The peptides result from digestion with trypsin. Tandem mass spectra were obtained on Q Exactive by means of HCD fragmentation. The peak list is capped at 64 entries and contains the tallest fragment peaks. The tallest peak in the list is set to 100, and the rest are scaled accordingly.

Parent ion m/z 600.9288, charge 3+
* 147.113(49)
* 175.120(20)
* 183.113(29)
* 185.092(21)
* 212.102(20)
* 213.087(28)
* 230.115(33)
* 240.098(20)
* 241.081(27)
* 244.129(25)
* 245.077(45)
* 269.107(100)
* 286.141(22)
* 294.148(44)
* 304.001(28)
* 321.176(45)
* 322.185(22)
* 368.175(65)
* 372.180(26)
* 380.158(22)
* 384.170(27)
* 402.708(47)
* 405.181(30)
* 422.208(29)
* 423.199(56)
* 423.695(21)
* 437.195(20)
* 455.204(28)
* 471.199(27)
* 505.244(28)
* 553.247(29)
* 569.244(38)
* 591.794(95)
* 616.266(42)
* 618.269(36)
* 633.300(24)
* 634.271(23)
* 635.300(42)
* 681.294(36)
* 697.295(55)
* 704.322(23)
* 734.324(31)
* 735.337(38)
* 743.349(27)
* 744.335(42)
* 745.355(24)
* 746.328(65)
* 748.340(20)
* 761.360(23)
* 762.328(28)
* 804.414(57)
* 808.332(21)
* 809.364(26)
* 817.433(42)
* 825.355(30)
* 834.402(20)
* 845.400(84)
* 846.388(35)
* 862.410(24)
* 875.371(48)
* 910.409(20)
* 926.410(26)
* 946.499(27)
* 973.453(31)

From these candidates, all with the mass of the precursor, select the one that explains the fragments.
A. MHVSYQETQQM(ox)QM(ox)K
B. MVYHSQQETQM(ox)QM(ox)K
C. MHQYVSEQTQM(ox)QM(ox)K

A (MHVSYQETQQM(ox)QM(ox)K). Matched b and y ions stand at 13 for A, 7 for B and 9 for C.

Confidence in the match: almost certain, 99%
Ion assignments: 147.113 (y1); 269.107 (b2); 294.148 (y2); 368.175 (b3); 405.181 (y3-NH3); 422.208 (y3); 437.195 (b4-H2O); 455.204 (b4); 505.244 (y4-CH4SO); 569.244 (y4); 618.269 (b5); 633.300 (y5-CH4SO); 681.294 (b11-H2O^2+); 697.295 (y5); 746.328 (b6); 761.360 (y6-CH4SO); 808.332 (y6-NH3); 825.355 (y6); 862.410 (y7-CH4SO); 875.371 (b7); 926.410 (y7)